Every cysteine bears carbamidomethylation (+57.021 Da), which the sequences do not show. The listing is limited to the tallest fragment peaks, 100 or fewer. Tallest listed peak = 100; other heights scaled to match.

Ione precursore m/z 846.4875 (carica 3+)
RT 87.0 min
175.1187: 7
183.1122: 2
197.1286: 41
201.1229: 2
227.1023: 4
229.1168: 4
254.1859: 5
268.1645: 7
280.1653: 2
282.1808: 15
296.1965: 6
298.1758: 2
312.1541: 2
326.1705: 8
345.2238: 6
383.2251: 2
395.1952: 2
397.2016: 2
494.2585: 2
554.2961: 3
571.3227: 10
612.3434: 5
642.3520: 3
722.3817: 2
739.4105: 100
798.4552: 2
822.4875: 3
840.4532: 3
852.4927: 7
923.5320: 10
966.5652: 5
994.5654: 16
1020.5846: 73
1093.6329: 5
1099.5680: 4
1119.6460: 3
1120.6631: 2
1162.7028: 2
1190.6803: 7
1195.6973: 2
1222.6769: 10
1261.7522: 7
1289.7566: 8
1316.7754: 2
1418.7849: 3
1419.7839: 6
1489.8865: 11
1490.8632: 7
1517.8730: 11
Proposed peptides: {"LDPVTASRPLTAPVVPAIPAPEVAR": "firm"}
PTMs: none | Monoisotopic mass: 2536.4377 Da | Precursor error: +1.2 ppm | Cleavages seen: 13 of 24 | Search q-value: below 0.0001 | Order taken from the database: L1-D2, V4-R8, P9-A12, P13-V14, P21-E22, V23-A24
Fragment matches: 175.1187 is y1, 197.1286 is int. PV, 201.1229 is a2, 227.1023 is int. PE, 229.1168 is b2, 268.1645 is int. APV, 282.1808 is int. PAI, 296.1965 is int. PVV, 298.1758 is a3, 312.1541 is int. DPV, 326.1705 is b3, 345.2238 is y3, 383.2251 is int. PLTA, 395.1952 is int. PAPE, 494.2585 is int. PAPEV, 554.2961 is y5-NH3, 571.3227 is y5, 612.3434 is int. PVTASR, 642.3520 is y6, 722.3817 is y7-NH3, 739.4105 is y7, 840.4532 is b8, 852.4927 is y8, 923.5320 is y9, 1020.5846 is y10, 1119.6460 is y11, 1222.6769 is b12, 1418.7849 is b14, 1517.8730 is b15

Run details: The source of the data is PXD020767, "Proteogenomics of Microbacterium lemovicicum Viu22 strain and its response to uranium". Taxonomy: Microbacterium sp. LEw-1055. Recorded for this sample: strain: Viu22. Digest: trypsin. Tandem mass spectra were obtained on Q Exactive HF.